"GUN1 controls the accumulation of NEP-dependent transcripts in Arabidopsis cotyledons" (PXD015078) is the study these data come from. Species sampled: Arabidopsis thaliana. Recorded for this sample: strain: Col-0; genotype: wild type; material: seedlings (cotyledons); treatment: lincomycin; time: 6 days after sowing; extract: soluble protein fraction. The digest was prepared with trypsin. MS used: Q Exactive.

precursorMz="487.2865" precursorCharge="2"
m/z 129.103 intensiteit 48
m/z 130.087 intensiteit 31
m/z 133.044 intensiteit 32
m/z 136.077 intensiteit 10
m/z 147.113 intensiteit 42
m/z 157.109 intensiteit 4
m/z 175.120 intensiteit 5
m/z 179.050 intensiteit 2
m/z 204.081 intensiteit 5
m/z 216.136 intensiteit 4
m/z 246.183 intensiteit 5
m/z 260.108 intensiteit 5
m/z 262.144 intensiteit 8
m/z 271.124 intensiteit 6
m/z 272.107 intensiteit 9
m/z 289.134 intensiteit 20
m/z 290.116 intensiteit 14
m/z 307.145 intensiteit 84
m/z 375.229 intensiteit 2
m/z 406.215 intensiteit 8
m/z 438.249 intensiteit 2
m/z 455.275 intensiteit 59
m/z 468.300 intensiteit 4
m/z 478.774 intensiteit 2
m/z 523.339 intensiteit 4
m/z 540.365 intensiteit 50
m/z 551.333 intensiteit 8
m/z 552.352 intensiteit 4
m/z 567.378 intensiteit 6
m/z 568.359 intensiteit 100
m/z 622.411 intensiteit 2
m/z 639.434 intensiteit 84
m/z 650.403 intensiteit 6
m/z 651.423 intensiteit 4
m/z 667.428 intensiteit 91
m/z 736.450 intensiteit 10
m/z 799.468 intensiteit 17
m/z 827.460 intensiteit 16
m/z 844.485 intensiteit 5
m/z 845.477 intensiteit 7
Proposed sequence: RLANIVC(cam)K - 0.99
Modified residues: carbamidomethylation on C7; Chemical formula: C41H76N14O11S; Calculated mass: 972.5539 Da; Share of listed intensity explained: 87%; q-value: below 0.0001; Measured neutral mass: 972.558 Da
Fragment ions:
m/z 129.103 intensiteit 48 "y1-H2O"
m/z 130.087 intensiteit 31 "y1-NH3"
m/z 133.044 intensiteit 32 "C(cam) immonium"
m/z 136.077 intensiteit 10 "none"
m/z 147.113 intensiteit 42 "y1"
m/z 157.109 intensiteit 4 "none"
m/z 175.120 intensiteit 5 "none"
m/z 179.050 intensiteit 2 "none"
m/z 204.081 intensiteit 5 "none"
m/z 216.136 intensiteit 4 "none"
m/z 246.183 intensiteit 5 "none"
m/z 260.108 intensiteit 5 "internal VC(cam)"
m/z 262.144 intensiteit 8 "none"
m/z 271.124 intensiteit 6 "none"
m/z 272.107 intensiteit 9 "none"
m/z 289.134 intensiteit 20 "y2-H2O"
m/z 290.116 intensiteit 14 "y2-NH3"
m/z 307.145 intensiteit 84 "y2"
m/z 375.229 intensiteit 2 "none"
m/z 406.215 intensiteit 8 "y3"
m/z 438.249 intensiteit 2 "b4-NH3"
m/z 455.275 intensiteit 59 "b4"
m/z 468.300 intensiteit 4 "none"
m/z 478.774 intensiteit 2 "precursor-NH3^2"
m/z 523.339 intensiteit 4 "none"
m/z 540.365 intensiteit 50 "a5"
m/z 551.333 intensiteit 8 "b5-NH3"
m/z 552.352 intensiteit 4 "none"
m/z 567.378 intensiteit 6 "none"
m/z 568.359 intensiteit 100 "b5"
m/z 622.411 intensiteit 2 "none"
m/z 639.434 intensiteit 84 "a6"
m/z 650.403 intensiteit 6 "b6-NH3"
m/z 651.423 intensiteit 4 "none"
m/z 667.428 intensiteit 91 "b6"
m/z 736.450 intensiteit 10 "none"
m/z 799.468 intensiteit 17 "a7"
m/z 827.460 intensiteit 16 "b7"
m/z 844.485 intensiteit 5 "none"
m/z 845.477 intensiteit 7 "none"